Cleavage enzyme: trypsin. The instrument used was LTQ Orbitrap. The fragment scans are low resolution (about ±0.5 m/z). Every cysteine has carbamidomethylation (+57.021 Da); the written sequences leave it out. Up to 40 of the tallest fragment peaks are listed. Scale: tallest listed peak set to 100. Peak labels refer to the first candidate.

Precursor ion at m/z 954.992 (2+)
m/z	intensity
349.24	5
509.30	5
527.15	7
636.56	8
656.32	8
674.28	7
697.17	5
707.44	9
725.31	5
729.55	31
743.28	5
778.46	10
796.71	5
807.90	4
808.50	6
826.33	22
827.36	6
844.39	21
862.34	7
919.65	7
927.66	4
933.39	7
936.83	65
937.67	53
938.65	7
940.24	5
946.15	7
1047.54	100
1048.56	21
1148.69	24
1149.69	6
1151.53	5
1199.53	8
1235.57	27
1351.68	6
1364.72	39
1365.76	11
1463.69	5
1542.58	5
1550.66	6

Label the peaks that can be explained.
y3 +TTK at 349.24, y6 +SSI at 636.56, y7 +A at 707.44, y8 +A at 778.46, y11 +PTA at 1047.54, y12 +T at 1148.69, y13 +S at 1235.57, y14 +E at 1364.72, y15 +V at 1463.69, y16 +S at 1550.66, b7 at 674.28, b9 +ST at 862.34, y10-17 at 933.39, b6-18 at 527.15, b7-18 at 656.32, b8-18 at 743.28, b9-18 at 844.39, precursor-18^2+ at 946.15, y11 isotope at 1048.56, y12 isotope at 1149.69, y14 isotope at 1365.76

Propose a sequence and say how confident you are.
1. SSIASVESTPTAAASSITTK | 0.99

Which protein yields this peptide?
GTPase-activating protein GYP2 (MDR1, P53258), residues 867 to 886.

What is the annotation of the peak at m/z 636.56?
Peak at m/z 636.56, assigned y6: the last 6 residues (SSITTK), charge 1+.